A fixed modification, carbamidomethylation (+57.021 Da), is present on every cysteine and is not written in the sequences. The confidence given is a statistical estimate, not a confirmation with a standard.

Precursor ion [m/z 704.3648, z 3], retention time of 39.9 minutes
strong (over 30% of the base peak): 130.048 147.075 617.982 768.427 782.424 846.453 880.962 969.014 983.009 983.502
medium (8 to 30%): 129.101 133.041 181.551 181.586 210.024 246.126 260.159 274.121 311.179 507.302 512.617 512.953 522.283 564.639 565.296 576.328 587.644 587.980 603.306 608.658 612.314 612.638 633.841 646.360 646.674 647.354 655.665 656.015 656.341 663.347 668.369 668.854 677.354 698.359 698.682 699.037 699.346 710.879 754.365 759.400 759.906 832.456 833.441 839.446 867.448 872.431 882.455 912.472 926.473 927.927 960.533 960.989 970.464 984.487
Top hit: RGPPVSCIKRDSPIQCIQ (firm, 99%)
Modified residues: only the fixed ones
Elemental formula: C88H151N29O27S2
Backbone bonds with an ion: 11 of 17
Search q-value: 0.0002
Protein: Lactotransferrin (LTF, P02788)
Order not shown by the fragments: R1-P3, P4-V5, S6-C7, K9-R10, P13-I14
Annotation:
147.075,y1
260.159,y2
311.179,b3
507.302,b5
754.365,b7
867.448,b8
576.328,b10++
633.841,b11++
677.354,b12++
782.424,b14++
846.453,b15++
926.473,b16++
983.009,b17++
130.048,y1-NH3
698.359,p-H2O+++
698.682,p-NH3+++
612.314,int(PIQCI)
133.041,imm C(cam)

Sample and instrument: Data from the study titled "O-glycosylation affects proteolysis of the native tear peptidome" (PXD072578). The biological source of the sample is Homo sapiens. Sample conditions: material: tear fluid; extract: endogenous peptides (10 kDa filtrate). Data were acquired on peptides that had not been treated with a protease. Acquisition: HCD on Orbitrap Eclipse.